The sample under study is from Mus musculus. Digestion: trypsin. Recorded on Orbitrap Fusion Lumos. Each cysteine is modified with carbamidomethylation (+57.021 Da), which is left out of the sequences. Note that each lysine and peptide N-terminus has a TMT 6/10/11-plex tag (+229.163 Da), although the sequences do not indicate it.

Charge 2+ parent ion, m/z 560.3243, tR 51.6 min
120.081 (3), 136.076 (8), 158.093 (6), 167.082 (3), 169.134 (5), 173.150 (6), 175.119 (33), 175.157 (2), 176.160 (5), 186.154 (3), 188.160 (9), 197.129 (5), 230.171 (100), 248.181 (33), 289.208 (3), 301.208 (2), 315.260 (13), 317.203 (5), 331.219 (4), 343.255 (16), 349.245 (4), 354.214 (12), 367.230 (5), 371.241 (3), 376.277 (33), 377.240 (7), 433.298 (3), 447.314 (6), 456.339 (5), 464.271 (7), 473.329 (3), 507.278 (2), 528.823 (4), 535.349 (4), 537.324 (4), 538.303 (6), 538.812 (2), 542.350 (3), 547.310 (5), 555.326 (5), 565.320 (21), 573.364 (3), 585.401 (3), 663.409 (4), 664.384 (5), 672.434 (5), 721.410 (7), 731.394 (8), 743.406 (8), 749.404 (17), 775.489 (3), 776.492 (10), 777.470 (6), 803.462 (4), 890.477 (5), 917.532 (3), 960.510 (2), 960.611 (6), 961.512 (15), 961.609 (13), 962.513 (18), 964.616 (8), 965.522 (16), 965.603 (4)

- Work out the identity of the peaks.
  175.119: y1
371.241: y3
555.326: y5
743.406: y7
377.240: b1
464.271: b2
565.320: b3
749.404: b5
158.093: y1-NH3
354.214: y3-NH3
538.303: y5-NH3
547.310: b3-H2O
731.394: b5-H2O
349.245: a1
537.324: a3
721.410: a5
120.081: imm F
230.171: tag ion

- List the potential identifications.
  FSTPSPVR [98%]

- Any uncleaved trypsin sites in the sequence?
  There are none.

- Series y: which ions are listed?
  y1, y3, y5 and y7.

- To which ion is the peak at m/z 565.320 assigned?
  At m/z 565.320: b3, corresponding to the first 3 residues (FST), charge 1+.